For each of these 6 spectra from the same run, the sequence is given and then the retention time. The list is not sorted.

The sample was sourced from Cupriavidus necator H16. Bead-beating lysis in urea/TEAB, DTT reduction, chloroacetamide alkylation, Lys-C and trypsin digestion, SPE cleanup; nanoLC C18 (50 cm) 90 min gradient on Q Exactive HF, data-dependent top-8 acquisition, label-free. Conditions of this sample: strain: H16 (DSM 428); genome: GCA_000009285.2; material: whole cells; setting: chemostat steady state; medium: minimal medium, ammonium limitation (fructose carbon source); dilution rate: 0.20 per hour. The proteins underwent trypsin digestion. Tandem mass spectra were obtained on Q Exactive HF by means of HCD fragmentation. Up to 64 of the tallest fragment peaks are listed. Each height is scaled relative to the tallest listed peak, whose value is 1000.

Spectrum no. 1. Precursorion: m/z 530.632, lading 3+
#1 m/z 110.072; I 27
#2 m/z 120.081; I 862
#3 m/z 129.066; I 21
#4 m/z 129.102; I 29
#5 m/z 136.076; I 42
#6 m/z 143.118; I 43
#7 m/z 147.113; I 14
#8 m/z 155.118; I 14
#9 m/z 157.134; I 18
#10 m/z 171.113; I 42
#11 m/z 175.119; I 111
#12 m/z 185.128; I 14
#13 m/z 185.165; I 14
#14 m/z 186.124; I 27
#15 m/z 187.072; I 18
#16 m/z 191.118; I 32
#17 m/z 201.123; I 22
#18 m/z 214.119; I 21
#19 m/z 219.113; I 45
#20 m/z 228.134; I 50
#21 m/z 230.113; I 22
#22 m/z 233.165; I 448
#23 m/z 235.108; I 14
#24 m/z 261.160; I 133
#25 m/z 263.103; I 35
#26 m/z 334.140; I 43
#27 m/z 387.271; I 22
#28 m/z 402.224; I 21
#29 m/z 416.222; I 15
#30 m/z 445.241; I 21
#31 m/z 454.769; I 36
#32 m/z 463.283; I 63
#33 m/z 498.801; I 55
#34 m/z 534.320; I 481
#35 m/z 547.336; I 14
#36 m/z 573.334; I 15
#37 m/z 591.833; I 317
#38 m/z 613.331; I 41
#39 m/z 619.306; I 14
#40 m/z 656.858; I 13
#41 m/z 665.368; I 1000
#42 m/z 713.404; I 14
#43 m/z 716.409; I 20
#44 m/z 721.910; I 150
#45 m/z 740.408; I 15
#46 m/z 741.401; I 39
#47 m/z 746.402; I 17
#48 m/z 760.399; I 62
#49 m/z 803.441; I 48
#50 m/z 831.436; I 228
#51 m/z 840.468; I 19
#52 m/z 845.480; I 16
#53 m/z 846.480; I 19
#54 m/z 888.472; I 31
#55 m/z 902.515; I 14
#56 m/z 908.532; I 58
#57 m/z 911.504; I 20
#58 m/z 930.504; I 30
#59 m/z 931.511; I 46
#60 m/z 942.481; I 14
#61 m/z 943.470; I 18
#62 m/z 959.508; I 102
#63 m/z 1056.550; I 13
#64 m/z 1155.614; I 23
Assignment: FLFDAAPVRGELVR - very high
Identified fragments:
* 120.081 = Imm-F
* 175.119 = y1
* 187.072 = DA internal
* 233.165 = a2
* 235.108 = FD-CO internal
* 261.160 = b2
* 263.103 = FD internal
* 334.140 = FDA internal
* 387.271 = y3
* 454.769 = y8-NH3^2
* 463.283 = y8^2
* 498.801 = y9^2
* 534.320 = y10^2
* 573.334 = y5
* 591.833 = y11^2
* 656.858 = y12-NH3^2
* 665.368 = y12^2
* 721.910 = y13^2
* 908.532 = y8-NH3
Retention time: 47.6 min

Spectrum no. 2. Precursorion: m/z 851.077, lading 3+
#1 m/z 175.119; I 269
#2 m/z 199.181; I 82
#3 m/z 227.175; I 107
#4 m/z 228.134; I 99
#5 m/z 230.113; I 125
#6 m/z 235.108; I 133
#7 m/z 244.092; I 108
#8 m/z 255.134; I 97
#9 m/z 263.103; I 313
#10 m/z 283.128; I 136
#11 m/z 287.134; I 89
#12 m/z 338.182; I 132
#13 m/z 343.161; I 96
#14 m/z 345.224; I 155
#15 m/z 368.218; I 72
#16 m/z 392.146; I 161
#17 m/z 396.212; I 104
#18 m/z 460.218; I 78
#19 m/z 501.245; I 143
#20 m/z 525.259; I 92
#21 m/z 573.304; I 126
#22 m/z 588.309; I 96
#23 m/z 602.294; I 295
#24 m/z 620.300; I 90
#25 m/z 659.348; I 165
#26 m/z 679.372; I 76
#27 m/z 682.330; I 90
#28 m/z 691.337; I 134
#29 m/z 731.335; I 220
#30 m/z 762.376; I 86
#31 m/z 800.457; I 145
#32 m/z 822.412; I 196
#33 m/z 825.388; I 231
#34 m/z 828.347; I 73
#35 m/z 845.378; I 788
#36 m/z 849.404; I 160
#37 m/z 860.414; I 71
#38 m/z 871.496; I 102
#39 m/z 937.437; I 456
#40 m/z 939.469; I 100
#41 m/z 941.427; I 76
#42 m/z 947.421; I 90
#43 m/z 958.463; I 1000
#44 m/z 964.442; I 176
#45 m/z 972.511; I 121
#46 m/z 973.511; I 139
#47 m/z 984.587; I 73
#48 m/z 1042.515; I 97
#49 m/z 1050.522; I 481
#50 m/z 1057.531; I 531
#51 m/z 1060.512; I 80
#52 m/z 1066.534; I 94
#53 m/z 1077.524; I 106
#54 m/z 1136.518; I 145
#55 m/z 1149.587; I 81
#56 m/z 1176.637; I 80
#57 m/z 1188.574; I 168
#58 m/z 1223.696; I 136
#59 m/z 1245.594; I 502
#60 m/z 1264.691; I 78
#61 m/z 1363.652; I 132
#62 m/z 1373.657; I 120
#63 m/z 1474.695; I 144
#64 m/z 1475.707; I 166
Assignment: FDEPFTNLLTQGMVLNETYYR - very high
Identified fragments:
* 175.119 = y1
* 199.181 = LL-CO internal
* 227.175 = LL internal
* 228.134 = NL internal
* 230.113 = TQ internal
* 235.108 = a2
* 244.092 = NE internal
* 263.103 = b2
* 287.134 = TQG internal
* 338.182 = y2
* 392.146 = b3
* 460.218 = PFTN internal
* 501.245 = y3
* 573.304 = PFTNL internal
* 602.294 = y4
* 731.335 = y5
* 828.347 = y6-NH3
* 845.378 = y6
* 947.421 = b8-NH3
* 958.463 = y7
* 964.442 = b8
* 1057.531 = y8
* 1077.524 = b9
* 1188.574 = y9
* 1245.594 = y10
* 1363.652 = b12
* 1373.657 = y11
* 1474.695 = y12
* 1475.707 = y12 M+1
Retention time: 69.2 min

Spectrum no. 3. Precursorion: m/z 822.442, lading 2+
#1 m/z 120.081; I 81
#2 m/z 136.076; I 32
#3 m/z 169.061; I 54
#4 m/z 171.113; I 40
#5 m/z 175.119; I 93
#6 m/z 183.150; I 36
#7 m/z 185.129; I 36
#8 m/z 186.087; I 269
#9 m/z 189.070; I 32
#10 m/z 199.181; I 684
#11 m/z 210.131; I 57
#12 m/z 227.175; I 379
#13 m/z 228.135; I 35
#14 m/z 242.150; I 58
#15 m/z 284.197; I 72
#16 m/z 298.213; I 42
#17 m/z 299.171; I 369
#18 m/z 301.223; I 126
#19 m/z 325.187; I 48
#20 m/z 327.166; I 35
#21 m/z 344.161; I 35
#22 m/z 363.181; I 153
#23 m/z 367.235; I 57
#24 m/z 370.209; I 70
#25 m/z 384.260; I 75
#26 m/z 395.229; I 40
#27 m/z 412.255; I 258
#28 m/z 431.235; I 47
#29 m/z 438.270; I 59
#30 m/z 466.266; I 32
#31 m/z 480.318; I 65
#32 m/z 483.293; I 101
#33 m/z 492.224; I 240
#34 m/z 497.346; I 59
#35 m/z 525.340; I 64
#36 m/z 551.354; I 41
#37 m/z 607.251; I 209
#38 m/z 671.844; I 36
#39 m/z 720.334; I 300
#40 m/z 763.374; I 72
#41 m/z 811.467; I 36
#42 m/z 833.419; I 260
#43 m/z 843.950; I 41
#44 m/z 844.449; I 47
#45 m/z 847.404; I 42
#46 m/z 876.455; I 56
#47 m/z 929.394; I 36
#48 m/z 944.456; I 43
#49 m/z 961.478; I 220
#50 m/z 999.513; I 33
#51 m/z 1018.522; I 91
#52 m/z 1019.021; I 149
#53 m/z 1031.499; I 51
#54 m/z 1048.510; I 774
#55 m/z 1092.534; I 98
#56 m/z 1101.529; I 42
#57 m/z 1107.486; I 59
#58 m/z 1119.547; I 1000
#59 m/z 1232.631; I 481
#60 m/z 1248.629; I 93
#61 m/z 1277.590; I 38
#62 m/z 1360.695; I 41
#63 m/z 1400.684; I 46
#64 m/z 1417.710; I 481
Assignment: LIGQLASQILDEGMR - very high
Identified fragments:
* 171.113 = IG internal
* 175.119 = y1
* 185.129 = LA internal
* 186.087 = GQ internal
* 189.070 = GM internal
* 199.181 = a2
* 227.175 = b2
* 242.150 = QL internal
* 284.197 = b3
* 299.171 = IGQ internal
* 363.181 = y3
* 370.209 = GQLA internal
* 384.260 = a4
* 395.229 = b4-NH3
* 412.255 = b4
* 492.224 = y4
* 497.346 = a5
* 525.340 = b5
* 607.251 = y5
* 671.844 = y12-H2O^2
* 720.334 = y6
* 811.467 = b8
* 833.419 = y7
* 944.456 = y8-NH3
* 961.478 = y8
* 1048.510 = y9
* 1101.529 = y10-H2O
* 1119.547 = y10
* 1232.631 = y11
* 1360.695 = y12
* 1400.684 = y13-NH3
* 1417.710 = y13
Likely also present: RDSVFGQGMEIGVSEISDISWR (3+), giving y6 763.374, b8 847.404, y7 876.455, y9 1092.534, b10 1107.486, y11 1248.629, b12 1277.590
Retention time: 57.9 min

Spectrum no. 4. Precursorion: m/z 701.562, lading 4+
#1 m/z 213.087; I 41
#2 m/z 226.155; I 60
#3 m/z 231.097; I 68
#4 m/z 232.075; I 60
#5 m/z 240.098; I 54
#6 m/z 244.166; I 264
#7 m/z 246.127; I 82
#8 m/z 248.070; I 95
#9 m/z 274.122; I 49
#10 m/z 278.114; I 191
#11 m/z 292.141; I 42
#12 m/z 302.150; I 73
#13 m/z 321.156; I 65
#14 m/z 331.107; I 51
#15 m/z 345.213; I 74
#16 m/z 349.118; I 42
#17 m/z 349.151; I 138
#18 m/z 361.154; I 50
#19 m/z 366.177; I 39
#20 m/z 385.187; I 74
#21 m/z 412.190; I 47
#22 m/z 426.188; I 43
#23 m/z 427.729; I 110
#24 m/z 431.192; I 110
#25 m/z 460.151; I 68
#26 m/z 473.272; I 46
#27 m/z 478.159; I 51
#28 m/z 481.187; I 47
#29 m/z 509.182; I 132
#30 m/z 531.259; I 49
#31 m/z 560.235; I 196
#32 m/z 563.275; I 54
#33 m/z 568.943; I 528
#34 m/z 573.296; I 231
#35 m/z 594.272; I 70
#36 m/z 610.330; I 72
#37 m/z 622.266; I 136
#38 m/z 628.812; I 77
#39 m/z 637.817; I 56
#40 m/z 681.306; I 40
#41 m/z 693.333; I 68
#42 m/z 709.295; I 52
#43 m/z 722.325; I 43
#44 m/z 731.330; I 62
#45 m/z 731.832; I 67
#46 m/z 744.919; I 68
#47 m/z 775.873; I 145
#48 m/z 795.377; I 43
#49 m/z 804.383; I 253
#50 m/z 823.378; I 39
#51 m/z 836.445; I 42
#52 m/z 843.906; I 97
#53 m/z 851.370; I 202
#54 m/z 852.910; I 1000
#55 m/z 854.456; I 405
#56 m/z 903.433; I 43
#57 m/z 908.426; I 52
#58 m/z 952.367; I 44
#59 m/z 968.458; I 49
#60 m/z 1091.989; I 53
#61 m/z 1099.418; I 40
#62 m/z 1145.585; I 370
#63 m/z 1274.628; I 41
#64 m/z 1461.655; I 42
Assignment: GGYAC[Carbamidomethyl]ISC[Carbamidomethyl]TEPGFEEPGHPFHQTPK - very high
Identified fragments:
* 213.087 = TE-H2O internal
* 226.155 = y2-H2O
* 231.097 = TE internal
* 232.075 = AC[Carbamidomethyl] internal
* 244.166 = y2
* 246.127 = C[Carbamidomethyl]I-CO internal
* 248.070 = SC[Carbamidomethyl] internal
* 274.122 = C[Carbamidomethyl]I internal
* 278.114 = b3
* 292.141 = PGH internal
* 302.150 = PGF internal
* 321.156 = a4
* 331.107 = SC[Carbamidomethyl]T-H2O internal
* 345.213 = y3
* 349.118 = SC[Carbamidomethyl]T internal
* 349.151 = b4
* 361.154 = C[Carbamidomethyl]IS internal
* 427.729 = y7^2
* 431.192 = EPGF internal
* 473.272 = y4
* 478.159 = SC[Carbamidomethyl]TE internal
* 481.187 = a5
* 509.182 = b5
* 560.235 = PGFEE internal
* 568.943 = y15^3
* 573.296 = y10^2
* 594.272 = a6
* 610.330 = y5
* 622.266 = b6
* 628.812 = y11-H2O^2
* 637.817 = y11^2
* 681.306 = a7
* 693.333 = y12-H2O^2
* 709.295 = b7
* 775.873 = y13^2
* 795.377 = y14-H2O^2
* 804.383 = y14^2
* 836.445 = y7-H2O
* 843.906 = y15-H2O^2
* 852.910 = y15^2
* 854.456 = y7
* 908.426 = y16-H2O^2
* 952.367 = b9-H2O
* 1099.418 = b10
* 1145.585 = y10
* 1274.628 = y11
Retention time: 32.9 min

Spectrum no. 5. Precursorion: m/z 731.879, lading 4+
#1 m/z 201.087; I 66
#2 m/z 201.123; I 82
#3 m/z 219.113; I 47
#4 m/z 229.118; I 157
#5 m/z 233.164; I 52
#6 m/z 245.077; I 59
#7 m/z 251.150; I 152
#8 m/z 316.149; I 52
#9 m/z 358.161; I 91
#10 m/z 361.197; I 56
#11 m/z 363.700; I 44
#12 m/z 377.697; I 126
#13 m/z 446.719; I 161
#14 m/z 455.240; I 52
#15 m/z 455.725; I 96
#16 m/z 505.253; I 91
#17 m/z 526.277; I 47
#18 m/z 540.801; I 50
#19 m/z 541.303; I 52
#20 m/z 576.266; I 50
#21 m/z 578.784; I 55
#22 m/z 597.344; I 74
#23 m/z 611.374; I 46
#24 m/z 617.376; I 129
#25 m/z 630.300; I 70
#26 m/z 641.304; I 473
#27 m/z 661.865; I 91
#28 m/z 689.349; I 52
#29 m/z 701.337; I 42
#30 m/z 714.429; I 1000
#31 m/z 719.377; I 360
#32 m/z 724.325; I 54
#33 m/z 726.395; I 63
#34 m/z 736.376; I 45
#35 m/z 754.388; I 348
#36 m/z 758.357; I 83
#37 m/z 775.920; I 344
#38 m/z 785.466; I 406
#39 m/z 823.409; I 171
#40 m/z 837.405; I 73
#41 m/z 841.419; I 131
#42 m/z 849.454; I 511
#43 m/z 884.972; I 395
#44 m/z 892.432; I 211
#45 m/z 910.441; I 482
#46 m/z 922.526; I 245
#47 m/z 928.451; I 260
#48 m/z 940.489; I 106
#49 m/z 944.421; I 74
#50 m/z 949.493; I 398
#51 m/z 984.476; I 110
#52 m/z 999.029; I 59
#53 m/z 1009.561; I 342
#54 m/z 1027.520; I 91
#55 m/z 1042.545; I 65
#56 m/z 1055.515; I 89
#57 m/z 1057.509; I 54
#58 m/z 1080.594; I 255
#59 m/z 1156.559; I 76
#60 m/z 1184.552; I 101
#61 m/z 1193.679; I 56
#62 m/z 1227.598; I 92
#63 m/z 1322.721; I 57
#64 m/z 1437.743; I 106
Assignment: LHGFADISSVEAFLDELASHAPPFVVR - very high
Identified fragments:
* 201.087 = EA internal
* 201.123 = IS internal
* 219.113 = FA internal
* 229.118 = DI internal
* 245.077 = DE internal
* 251.150 = b2
* 316.149 = DIS internal
* 358.161 = LDE internal
* 377.697 = b7^2
* 455.240 = b4
* 455.725 = b9-H2O^2
* 505.253 = b10-H2O^2
* 526.277 = b5
* 540.801 = y10^2
* 541.303 = y10^2 M+1
* 578.784 = b11^2
* 597.344 = y11^2
* 617.376 = y5
* 641.304 = b6
* 661.865 = y12^2
* 714.429 = y6
* 719.377 = y13^2
* 726.395 = a7
* 736.376 = b7-H2O
* 754.388 = b7
* 775.920 = y14^2
* 785.466 = y7
* 823.409 = b8-H2O
* 841.419 = b8
* 849.454 = y15^2
* 884.972 = y16^2
* 910.441 = b9-H2O
* 922.526 = y8
* 928.451 = b9
* 940.489 = y17-H2O^2
* 949.493 = y17^2
* 999.029 = y18^2
* 1009.561 = y9
* 1027.520 = b10
* 1042.545 = y19^2
* 1080.594 = y10
* 1156.559 = b11
* 1193.679 = y11
* 1227.598 = b12
* 1322.721 = y12
* 1437.743 = y13
Retention time: 76.6 min

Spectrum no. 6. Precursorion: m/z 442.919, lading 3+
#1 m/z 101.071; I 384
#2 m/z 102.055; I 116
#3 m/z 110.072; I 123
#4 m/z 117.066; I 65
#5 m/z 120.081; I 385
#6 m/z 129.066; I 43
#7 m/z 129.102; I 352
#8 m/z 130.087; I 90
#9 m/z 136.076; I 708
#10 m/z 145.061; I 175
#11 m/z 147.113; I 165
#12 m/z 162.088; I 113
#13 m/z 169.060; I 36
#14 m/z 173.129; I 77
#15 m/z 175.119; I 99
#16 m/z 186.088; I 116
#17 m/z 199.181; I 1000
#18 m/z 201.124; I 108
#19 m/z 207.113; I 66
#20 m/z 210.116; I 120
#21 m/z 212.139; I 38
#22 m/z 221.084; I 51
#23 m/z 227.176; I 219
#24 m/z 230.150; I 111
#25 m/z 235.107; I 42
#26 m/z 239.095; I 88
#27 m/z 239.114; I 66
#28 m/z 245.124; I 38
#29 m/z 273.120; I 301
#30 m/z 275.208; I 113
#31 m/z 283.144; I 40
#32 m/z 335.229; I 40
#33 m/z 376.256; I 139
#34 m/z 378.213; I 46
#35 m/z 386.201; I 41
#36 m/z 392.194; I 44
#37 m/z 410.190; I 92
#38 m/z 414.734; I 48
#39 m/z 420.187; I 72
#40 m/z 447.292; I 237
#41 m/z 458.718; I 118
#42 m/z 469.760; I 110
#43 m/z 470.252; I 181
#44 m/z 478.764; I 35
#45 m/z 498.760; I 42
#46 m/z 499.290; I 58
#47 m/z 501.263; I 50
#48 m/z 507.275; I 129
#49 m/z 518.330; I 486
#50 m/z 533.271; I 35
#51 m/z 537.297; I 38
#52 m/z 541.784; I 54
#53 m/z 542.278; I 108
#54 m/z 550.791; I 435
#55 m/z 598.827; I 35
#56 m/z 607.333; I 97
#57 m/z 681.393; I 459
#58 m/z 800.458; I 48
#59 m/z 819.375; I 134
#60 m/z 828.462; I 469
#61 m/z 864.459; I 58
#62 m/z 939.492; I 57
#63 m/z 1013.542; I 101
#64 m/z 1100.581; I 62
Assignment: LLSGQFYAATKK - very high
Identified fragments:
* 101.071 = Imm-Q
* 117.066 = SG-CO internal
* 120.081 = Imm-F
* 129.102 = y1-H2O
* 130.087 = y1-NH3
* 136.076 = Imm-Y
* 145.061 = SG internal
* 147.113 = y1
* 173.129 = LS-CO internal
* 186.088 = GQ internal
* 199.181 = a2
* 201.124 = LS internal
* 207.113 = YA-CO internal
* 212.139 = TK-H2O internal
* 227.176 = b2
* 230.150 = TK internal
* 235.107 = YA internal
* 273.120 = SGQ internal
* 275.208 = y2
* 376.256 = y3
* 386.201 = LSGQ internal
* 414.734 = y7^2
* 420.187 = SGQF internal
* 447.292 = y4
* 469.760 = y8-H2O^2
* 470.252 = y8-NH3^2
* 478.764 = y8^2
* 498.760 = y9-NH3^2
* 499.290 = b5
* 507.275 = y9^2
* 518.330 = y5
* 541.784 = y10-H2O^2
* 542.278 = y10-NH3^2
* 550.791 = y10^2
* 607.333 = y11^2
* 681.393 = y6
* 828.462 = y7
* 939.492 = y8-NH3
* 1013.542 = y9
* 1100.581 = y10
Retention time: 29.0 min